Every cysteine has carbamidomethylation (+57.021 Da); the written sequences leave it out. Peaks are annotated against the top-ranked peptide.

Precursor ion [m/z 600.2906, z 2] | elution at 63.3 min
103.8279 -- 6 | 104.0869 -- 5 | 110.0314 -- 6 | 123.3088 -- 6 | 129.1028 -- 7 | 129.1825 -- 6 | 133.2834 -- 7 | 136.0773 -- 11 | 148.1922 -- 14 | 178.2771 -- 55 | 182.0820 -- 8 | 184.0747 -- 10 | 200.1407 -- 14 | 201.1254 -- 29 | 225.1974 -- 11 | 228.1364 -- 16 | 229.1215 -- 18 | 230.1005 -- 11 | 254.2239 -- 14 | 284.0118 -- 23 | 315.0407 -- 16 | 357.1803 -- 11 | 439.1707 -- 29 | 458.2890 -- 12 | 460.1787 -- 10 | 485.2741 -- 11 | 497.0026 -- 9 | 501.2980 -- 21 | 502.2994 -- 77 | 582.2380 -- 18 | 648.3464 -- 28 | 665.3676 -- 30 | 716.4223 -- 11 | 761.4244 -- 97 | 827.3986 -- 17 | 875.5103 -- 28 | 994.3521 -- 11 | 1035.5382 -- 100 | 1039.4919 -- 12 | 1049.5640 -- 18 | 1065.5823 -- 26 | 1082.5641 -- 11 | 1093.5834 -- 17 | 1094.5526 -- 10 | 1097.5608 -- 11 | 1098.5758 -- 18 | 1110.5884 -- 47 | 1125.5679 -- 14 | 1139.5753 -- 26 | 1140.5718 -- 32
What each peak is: 182.08 is y1, 439.17 is y3, 827.40 is z6, 229.12 is b2, 357.18 is b3, 485.27 is b4, 648.35 is b5, 761.42 is b6, 502.30 is c4, 665.37 is c5, 875.51 is c7, 1035.54 is c8, 501.30 is c4-H, 201.13 is a2, 136.08 is immonium Y
Proposed sequence: DIQKYIPCY (very high, 99%)
Molecular formula: C55H82N12O16S; Share of listed intensity explained: 49%; Organism: Homo sapiens; Precursor neutral mass: 1198.567 Da; Order not shown by the fragments: D1-I2

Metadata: Origin (species): Homo sapiens. Was there a digestion step? No, the peptides were measured without protease treatment. Fragmentation was carried out by EThcD, with Orbitrap Fusion Lumos as the instrument.